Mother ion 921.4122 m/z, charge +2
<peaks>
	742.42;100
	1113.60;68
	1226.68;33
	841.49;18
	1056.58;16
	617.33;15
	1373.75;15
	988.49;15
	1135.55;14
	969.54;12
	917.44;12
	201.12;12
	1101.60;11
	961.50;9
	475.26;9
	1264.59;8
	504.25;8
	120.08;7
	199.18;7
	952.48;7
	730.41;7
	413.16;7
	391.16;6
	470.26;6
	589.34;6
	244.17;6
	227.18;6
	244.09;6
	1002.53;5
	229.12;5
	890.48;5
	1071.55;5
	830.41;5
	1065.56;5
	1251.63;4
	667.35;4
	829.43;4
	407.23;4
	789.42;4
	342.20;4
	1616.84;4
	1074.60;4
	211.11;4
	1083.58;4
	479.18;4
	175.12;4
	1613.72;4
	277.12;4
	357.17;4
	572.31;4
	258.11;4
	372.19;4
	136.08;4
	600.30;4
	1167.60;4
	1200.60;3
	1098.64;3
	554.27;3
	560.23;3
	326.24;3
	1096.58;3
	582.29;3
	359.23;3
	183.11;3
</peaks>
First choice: EVSDFEFASYLM[+15.9949]YPK - fairly confident, 90%
Modifications: oxidation on M12 | Formula: C86H120N16O27S | Calculated monoisotopic mass: 1840.8230 Da | Error: -7.1 ppm | Share of listed intensity explained: 21% | Bond coverage: 10 of 14 | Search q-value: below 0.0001 | Observed mass: 1840.810 Da | Residues whose order the peaks leave open: E1-V2, S3-F5, P14-K15
Marked peaks:
<peaks>
	742.42;100 none
	1113.60;68 none
	1226.68;33 none
	841.49;18 none
	1056.58;16 none
	617.33;15 none
	1373.75;15 none
	988.49;15 y(8)
	1135.55;14 y(9)
	969.54;12 none
	917.44;12 y(7)
	201.12;12 a(2)
	1101.60;11 none
	961.50;9 none
	475.26;9 none
	1264.59;8 y(10)
	504.25;8 none
	120.08;7 Imm-F
	199.18;7 none
	952.48;7 none
	730.41;7 none
	413.16;7 b(4)-H2O
	391.16;6 none
	470.26;6 none
	589.34;6 none
	244.17;6 y(2)
	227.18;6 none
	244.09;6 none
	1002.53;5 none
	229.12;5 b(2)
	890.48;5 none
	1071.55;5 y(9)-CH4SO
	830.41;5 y(6)
	1065.56;5 none
	1251.63;4 none
	667.35;4 y(5)
	829.43;4 none
	407.23;4 y(3)
	789.42;4 none
	342.20;4 none
	1616.84;4 none
	1074.60;4 none
	211.11;4 b(2)-H2O
	1083.58;4 none
	479.18;4 none
	175.12;4 none
	1613.72;4 y(13)
	277.12;4 none
	357.17;4 none
	572.31;4 none
	258.11;4 none
	372.19;4 none
	136.08;4 Imm-Y
	600.30;4 none
	1167.60;4 none
	1200.60;3 none
	1098.64;3 none
	554.27;3 y(4)
	560.23;3 b(5)-H2O
	326.24;3 none
	1096.58;3 none
	582.29;3 none
	359.23;3 none
	183.11;3 none
</peaks>
Probable second peptide in the scan: LLDQFLGSQVPGLGGSVR (2+), giving 175.12: y(1); 227.18: b(2); 342.20: b(3); 470.26: b(4); 475.26: y(5); 617.33: b(5); 730.41: b(6); 742.42: y(8); 841.49: y(9); 969.54: y(10); 1002.53: b(9); 1056.58: y(11); 1101.60: b(10); 1113.60: y(12); 1226.68: y(13); 1373.75: y(14); 1616.84: y(16)

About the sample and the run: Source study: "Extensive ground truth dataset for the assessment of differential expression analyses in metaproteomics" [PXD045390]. Protease for the digest: trypsin. Instrument: Orbitrap Exploris 480, HCD.